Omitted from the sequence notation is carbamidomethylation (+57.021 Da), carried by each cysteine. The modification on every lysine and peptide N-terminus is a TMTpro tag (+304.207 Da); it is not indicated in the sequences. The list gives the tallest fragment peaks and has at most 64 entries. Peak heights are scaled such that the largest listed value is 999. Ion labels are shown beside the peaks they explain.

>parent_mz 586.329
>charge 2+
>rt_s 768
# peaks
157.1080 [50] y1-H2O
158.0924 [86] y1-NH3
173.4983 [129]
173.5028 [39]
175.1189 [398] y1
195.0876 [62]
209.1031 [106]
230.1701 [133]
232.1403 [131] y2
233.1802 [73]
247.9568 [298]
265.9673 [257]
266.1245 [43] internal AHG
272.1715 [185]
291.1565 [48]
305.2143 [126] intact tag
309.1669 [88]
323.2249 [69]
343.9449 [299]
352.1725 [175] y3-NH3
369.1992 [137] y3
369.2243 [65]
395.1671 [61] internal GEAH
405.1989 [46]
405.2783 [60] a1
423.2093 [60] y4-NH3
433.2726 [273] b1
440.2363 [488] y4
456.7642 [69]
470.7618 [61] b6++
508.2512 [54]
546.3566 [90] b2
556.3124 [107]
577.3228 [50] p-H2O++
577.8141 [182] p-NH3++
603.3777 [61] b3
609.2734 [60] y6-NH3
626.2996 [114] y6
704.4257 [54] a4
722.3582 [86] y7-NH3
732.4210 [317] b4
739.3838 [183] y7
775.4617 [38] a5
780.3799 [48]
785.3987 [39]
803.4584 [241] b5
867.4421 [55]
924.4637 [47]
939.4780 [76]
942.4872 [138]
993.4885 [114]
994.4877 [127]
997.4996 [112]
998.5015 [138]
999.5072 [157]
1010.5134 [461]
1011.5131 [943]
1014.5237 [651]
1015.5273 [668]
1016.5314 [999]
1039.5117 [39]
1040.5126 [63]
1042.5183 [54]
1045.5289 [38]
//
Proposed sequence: QLGEAHGR
Assignment confidence: 99%
Modifications: only the fixed ones | Elemental formula: C43[13C]7H83N15[15N]2O15 | Theoretical neutral mass: 1170.6430 Da | Bonds covered: 7 of 7 | Taxon: Rattus norvegicus | Observed mass: 1170.643 Da | Residues the ladder does not order: none

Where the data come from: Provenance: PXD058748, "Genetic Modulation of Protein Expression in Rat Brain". The sample was obtained from Rattus norvegicus. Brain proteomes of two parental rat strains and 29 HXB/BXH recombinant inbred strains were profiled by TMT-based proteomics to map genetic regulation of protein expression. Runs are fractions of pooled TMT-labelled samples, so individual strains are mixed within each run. Sample conditions: material: whole brain. Protein digestion was performed with trypsin. Instrument and fragmentation method: Orbitrap Fusion, HCD.